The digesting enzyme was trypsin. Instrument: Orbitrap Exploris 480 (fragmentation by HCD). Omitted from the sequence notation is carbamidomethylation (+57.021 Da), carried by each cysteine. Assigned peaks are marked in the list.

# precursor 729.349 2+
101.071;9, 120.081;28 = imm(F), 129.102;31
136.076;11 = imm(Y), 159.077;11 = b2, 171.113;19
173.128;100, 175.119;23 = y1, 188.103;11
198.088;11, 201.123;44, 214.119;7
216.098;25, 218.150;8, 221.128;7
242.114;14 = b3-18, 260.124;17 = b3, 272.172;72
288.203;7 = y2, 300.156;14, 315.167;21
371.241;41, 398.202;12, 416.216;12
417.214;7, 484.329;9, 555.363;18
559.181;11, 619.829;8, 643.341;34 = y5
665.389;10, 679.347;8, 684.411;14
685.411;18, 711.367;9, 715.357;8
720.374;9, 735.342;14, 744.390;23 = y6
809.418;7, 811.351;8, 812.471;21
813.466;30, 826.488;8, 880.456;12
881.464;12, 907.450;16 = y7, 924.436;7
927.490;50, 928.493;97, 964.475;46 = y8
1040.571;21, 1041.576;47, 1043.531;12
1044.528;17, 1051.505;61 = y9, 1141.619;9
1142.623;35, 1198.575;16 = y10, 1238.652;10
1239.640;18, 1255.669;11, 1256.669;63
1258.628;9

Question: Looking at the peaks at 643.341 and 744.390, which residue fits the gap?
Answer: Spacing 101.049 -> threonine (T), residue mass 101.048.

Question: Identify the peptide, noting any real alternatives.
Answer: TGTFSGYTPEELR
Posterior probability: 99%
Other possibilities: n/a